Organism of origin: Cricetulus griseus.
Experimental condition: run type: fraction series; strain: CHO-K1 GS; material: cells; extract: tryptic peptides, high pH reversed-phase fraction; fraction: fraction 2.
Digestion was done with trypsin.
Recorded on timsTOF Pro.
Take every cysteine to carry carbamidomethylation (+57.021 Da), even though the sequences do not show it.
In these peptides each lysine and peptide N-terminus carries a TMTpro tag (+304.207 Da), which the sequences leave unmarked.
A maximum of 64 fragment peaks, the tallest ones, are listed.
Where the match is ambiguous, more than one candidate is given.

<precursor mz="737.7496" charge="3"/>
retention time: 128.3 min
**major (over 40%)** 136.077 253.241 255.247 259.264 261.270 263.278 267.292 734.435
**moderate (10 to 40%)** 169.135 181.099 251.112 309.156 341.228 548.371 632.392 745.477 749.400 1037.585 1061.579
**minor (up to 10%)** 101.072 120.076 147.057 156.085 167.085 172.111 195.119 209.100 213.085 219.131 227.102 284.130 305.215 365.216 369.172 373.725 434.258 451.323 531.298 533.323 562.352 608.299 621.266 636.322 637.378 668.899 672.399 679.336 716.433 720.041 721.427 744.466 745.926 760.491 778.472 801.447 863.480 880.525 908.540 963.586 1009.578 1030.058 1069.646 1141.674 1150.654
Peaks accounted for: 136.08: imm. Y, 305.22: whole tag, 434.26: b1, 451.32: y1, 531.30: y7²⁺, 533.32: b2, 562.35: y2-H2O, 632.39: b3, 637.38: y3, 716.43: y4-H2O, 734.44: y4, 745.48: b4, 863.48: y5, 908.54: b5, 1037.59: b6, 1061.58: y7, 1150.65: b7
Top hit: EVVLYEIPTEPGEK - very high
Precursor error: -2.8 ppm
Bonds covered: 11 of 13
Observed mass: 2210.227 Da